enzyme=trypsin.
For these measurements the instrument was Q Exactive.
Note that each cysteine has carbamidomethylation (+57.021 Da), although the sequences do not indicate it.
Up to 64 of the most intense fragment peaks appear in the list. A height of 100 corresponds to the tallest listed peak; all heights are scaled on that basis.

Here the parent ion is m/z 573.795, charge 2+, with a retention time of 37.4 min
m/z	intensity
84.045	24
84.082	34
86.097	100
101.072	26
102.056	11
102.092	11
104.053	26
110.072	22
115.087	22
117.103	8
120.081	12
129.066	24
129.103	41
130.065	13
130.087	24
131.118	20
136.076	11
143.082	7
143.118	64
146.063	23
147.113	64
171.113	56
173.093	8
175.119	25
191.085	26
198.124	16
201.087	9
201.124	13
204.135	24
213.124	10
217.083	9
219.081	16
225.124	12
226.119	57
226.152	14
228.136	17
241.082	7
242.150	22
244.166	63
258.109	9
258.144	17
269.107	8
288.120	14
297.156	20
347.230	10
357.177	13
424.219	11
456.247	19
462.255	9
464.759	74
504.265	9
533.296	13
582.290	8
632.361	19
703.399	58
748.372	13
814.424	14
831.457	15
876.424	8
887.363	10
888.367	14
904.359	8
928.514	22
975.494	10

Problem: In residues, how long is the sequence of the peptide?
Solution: The peptide has 11 residues.

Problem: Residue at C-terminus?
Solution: Lysine [K].

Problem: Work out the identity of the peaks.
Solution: 147.113 y1 +K, 347.230 y3 +TV, 462.255 y4 +D, 533.296 y5 +A, 632.361 y6 +V, 703.399 y7 +A, 831.457 y8 +Q, 928.514 y9 +P, 464.759 y9²⁺, 219.081 b2 +MS, 129.103 y1-H2O, 130.087 y1-NH3, 258.144 y5-H2O²⁺, 814.424 y8-NH3, 456.247 y9-NH3²⁺, 191.085 a2, 242.150 internal AVA, 288.120 internal ADT, 297.156 internal PQA, 357.177 internal AVAD, 582.290 internal PQAVAD, 84.045 Imm-Q-NH3, 84.082 Imm-K-NH3, 101.072 Imm-Q, 104.053 Imm-M

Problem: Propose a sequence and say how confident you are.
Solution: MSPQAVADTVK
Est. probability: 99%

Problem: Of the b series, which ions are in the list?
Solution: b2.

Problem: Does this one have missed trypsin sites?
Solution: None present.

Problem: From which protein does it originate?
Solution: Ppx/GppA phosphatase (Pden_1303, A1B1L4), residues 251 to 261.

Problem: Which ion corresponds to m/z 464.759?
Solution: It is y9²⁺ at m/z 464.759: the last 9 residues (PQAVADTVK), charge 2+.